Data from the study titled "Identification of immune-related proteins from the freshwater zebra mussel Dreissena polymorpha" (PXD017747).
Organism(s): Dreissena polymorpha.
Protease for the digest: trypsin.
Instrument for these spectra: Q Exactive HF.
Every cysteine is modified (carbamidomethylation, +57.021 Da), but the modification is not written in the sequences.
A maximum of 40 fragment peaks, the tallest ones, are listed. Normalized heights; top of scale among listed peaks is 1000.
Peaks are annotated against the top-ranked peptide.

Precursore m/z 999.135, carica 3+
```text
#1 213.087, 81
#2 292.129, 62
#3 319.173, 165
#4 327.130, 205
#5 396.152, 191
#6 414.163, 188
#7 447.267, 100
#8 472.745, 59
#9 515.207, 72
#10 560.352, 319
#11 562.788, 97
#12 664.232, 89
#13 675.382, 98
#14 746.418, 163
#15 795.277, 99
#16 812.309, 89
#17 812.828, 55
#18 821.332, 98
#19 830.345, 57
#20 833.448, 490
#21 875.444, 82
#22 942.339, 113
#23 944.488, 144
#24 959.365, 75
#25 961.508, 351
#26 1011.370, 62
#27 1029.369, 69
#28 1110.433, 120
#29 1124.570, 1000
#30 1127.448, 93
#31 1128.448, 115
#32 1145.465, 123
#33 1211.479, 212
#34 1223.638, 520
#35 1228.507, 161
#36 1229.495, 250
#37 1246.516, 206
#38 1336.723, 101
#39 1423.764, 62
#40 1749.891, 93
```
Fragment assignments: 319.173 -> y3, 447.267 -> y4, 560.352 -> y5, 675.382 -> y6, 746.418 -> y7, 833.448 -> y8, 961.508 -> y9, 1124.570 -> y10, 562.788 -> y10++, 1223.638 -> y11, 1336.723 -> y12, 1423.764 -> y13, 1749.891 -> y16, 875.444 -> y16++, 812.309 -> b8, 959.365 -> b9, 1145.465 -> b11, 1246.516 -> b12, 830.345 -> b16++, 944.488 -> y9-NH3, 472.745 -> y9-NH3++, 664.232 -> b7-NH3, 795.277 -> b8-NH3, 942.339 -> b9-NH3, 1029.369 -> b10-NH3, 1127.448 -> b11-H2O, 1128.448 -> b11-NH3, 1228.507 -> b12-H2O, 1229.495 -> b12-NH3, 821.332 -> b16-H2O++, 213.087 -> int PD, 292.129 -> int YQ, 327.130 -> int PDN, 414.163 -> int PDNS
ID: QDGGGEHMFSVTPDNSLVYQSADLKGSR
Conf.: confident, 99%
Elemental formula: C126H195N37O46S | Calculated mass: 2994.3778 Da | Bonds covered: 15 of 27 | Observed mass: 2994.383 Da | Residues the ladder does not order: Q1-M8, S10-V11, P13-N15, G26-R28